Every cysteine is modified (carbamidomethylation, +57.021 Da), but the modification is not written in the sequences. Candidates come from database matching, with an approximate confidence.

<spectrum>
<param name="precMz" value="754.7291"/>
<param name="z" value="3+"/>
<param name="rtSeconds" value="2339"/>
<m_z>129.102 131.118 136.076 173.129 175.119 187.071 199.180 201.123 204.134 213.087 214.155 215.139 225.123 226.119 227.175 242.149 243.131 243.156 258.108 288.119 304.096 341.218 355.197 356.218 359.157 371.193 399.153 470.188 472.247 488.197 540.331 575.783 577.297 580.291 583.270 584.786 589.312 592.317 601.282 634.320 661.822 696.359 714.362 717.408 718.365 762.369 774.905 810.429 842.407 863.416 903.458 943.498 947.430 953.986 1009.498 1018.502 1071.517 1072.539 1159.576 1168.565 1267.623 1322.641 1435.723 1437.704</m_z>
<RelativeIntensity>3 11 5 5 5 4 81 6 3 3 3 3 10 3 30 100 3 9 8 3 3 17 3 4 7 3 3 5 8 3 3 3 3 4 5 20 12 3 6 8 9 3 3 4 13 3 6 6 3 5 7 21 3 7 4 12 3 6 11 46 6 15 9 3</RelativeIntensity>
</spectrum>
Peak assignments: y1 +R (175.119) | y5 (589.312) | y6 +K (717.408) | y8 +PE (943.498) | y9 +E (1072.539) | y10 +S (1159.576) | y10++ (580.291) | y11 +Y (1322.641) | y11++ (661.822) | y12 +I (1435.723) | y12++ (718.365) | y13++ +I (774.905) | y14++ +A (810.429) | y16++ +GE (903.458) | y17++ +T (953.986) | y18++ +E (1018.502) | b2 +LI (227.175) | b3 +E (356.218) | b7 (714.362) | y18-H2O++ (1009.498) | b7-H2O (696.359) | a2 (199.180) | internal-GE (187.071) | internal-GEA (258.108) | internal-ETG (288.119) | internal-PEK (355.197) | internal-TGEA (359.157) | internal-GEAI (371.193) | imm Y (136.076)
Best match: LIETGEAIIYSEPEKPVMSR
Assignment confidence: firm
Modifications: none | Elemental formula: C100H164N24O33S | Monoisotopic mass: 2261.1613 Da | Share of listed intensity explained: 48% | Backbone bonds with an ion: 13 of 19 | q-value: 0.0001 | Neutral mass: 2261.165 Da

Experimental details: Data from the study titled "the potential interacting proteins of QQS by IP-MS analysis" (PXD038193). Sample: Arabidopsis thaliana. Sample conditions: material: anthers; time: flower stage 12-15; genotype: QQS overexpression (35S:QQS-Flag); extract: anti-FLAG immunoprecipitation. Protease: trypsin. Note that the data were acquired on LTQ with HCD fragmentation.